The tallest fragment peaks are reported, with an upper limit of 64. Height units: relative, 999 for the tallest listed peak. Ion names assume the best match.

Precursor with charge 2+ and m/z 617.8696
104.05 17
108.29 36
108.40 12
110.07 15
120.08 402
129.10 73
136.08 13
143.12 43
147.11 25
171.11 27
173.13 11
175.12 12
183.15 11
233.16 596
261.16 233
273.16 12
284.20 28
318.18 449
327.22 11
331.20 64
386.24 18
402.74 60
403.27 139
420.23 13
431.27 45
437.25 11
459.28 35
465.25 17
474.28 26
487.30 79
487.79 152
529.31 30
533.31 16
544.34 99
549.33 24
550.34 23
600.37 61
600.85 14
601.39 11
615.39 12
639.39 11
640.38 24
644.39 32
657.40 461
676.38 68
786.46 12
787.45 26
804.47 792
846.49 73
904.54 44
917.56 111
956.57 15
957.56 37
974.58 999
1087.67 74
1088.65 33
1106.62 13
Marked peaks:
120.08  imm(F)
129.10  y(1)-H2O
143.12  internal-LG-CO
147.11  y(1)
171.11  internal-LG
233.16  a(2)
261.16  b(2)
284.20  internal-LGL
318.18  b(3)
327.22  internal-GIR
331.20  y(3)
402.74  y(7)++
403.27  a(4)
431.27  b(4)
459.28  y(8)++
474.28  internal-FGIR
487.30  y(4)
487.79  y(9)++
544.34  y(10)++
639.39  y(6)-H2O
640.38  y(6)-NH3
657.40  y(6)
786.46  y(7)-H2O
787.45  y(7)-NH3
804.47  y(7)
904.54  b(8)
917.56  y(8)
956.57  y(9)-H2O
957.56  y(9)-NH3
974.58  y(9)
1087.67  y(10)
Possible identities:
1) FLGLFGIRPSK	0.99
PTMs: none
Share of listed intensity explained: 90%
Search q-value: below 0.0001
Protein's organism: Akkermansia muciniphila
Stretches of unproven order: G6-I7, P9-S10

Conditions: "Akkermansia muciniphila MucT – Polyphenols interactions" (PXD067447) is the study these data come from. Species: Akkermansia muciniphila ATCC BAA-835. Conditions of this sample: strain: MucT (ATCC BAA-835); material: cells; medium: basal medium; treatment: vehicle control; time: 21 h. Proteolysis was carried out with trypsin. MS/MS on Orbitrap Exploris 480, fragmentation by HCD.